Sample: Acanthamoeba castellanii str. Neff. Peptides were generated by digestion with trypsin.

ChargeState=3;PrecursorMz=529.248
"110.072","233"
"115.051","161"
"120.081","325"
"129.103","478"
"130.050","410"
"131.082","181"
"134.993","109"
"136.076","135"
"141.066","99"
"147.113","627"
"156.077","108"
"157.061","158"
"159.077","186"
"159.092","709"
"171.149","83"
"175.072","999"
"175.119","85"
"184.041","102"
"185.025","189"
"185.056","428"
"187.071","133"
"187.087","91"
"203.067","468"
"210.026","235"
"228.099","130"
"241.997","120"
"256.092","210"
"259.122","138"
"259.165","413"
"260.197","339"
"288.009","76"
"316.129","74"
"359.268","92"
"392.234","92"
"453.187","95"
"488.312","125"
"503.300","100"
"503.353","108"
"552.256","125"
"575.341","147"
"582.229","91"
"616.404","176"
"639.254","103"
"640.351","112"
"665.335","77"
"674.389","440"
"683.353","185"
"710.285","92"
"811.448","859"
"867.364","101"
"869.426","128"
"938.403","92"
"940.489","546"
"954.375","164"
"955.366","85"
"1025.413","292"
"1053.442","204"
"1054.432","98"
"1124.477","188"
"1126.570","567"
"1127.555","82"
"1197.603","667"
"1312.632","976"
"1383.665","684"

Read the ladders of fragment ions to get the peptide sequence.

Precursor: m/z 529.248; charge: 3+; neutral mass: 1584.722 Da.

Beginning at water plus a proton (19.018), read the y ions from the C-terminus:
y1 147.113: +128.095 = K
y2 260.197: +113.084 = L/I
y3 359.268: +99.071 = V
y4 488.312: +129.044 = E
y5 674.389: +186.077 = W
y6 811.448: +137.059 = H
y7 940.489: +129.041 = E
y8 1126.570: +186.081 = W
y9 1197.603: +71.033 = A
y10 1312.632: +115.029 = D
y11 1383.665: +71.033 = A
What is left from the last y ion to MH+: 202.06 = tentatively A + M, or D + S, order unknown

From these steps alone: {202.06}ADAWEHWEVLK. Any L could be I.

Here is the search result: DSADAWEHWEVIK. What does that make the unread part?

- DS: calculated 202.059, observed 202.06
Whole peptide: calculated 1584.721 Da, measured 1584.722.

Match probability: 0.99
What each peak is:
imm H	110.072
y1-H2O	129.103
internal-SA-CO	131.082
internal-SA-H2O	141.066
y1	147.113
internal-SA	159.077
imm W	159.092
a2	175.072
b2-H2O	185.056
internal-AD	187.071
b2	203.067
b3-H2O	256.092
y2	260.197
internal-WE	316.129
y3	359.268
internal-WEH	453.187
y4	488.312
internal-HWEV	552.256
internal-EHWE	582.229
y5	674.389
y6	811.448
y7	940.489
y8	1126.570
y9	1197.603
y10	1312.632
y11	1383.665